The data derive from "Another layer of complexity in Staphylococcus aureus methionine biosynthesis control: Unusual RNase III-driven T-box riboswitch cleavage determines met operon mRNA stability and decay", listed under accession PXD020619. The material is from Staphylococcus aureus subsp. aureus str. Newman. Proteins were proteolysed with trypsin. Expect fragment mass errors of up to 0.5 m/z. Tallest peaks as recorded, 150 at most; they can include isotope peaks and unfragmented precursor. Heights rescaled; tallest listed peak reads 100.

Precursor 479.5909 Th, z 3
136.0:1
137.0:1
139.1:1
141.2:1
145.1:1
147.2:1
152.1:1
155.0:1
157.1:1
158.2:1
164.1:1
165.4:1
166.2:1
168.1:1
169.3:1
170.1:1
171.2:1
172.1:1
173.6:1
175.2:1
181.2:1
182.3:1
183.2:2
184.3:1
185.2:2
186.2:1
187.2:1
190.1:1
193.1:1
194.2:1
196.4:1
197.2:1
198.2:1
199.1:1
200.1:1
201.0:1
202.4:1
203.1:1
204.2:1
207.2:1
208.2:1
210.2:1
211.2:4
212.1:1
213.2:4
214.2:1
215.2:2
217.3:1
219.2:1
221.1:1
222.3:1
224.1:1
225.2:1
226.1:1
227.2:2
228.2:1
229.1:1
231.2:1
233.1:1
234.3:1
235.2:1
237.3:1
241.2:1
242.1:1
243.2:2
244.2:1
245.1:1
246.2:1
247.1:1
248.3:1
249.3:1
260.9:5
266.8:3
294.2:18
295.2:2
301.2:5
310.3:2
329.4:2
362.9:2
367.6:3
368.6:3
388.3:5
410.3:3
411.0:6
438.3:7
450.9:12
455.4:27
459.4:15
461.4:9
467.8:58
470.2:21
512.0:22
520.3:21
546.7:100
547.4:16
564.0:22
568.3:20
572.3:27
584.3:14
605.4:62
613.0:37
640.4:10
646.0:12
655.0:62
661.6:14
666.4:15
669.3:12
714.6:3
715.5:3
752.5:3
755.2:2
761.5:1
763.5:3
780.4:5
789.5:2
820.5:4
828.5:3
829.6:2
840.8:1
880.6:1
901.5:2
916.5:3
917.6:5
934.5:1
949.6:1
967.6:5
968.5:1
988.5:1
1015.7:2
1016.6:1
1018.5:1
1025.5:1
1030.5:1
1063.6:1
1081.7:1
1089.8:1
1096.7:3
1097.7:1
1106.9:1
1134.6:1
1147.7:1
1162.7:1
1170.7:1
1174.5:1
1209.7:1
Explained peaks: y9(2+) (605.4), y10(2+) (655.0), b9(2+) (572.3), y4 (520.3), b4 (470.2), y2 (294.2), b7(2+) (459.4), b10(2+) or y10-18(2+) (646.0), y5-17 (640.4), y6(2+) (411.0), y4(2+) (260.9), b6 (780.4), b7 (917.6), y7 (967.6), b2-17 (211.2), y6 (820.5), y8 (1096.7), b6-17 (763.5), y5(2+) (329.4), y8 iso1 (1097.7), y7 iso1 (968.5)
What it could be:
  KVLEFYHPEFK	99%
Elemental formula: C71H101N15O17; Mass error: +0.6 ppm; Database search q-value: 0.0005; From protein: UPF0473 protein NWMN_1516 (NWMN_1516, A6QHF6); Measured neutral mass: 1435.751 Da; Stretches of unproven order: P8-E9, F10-K11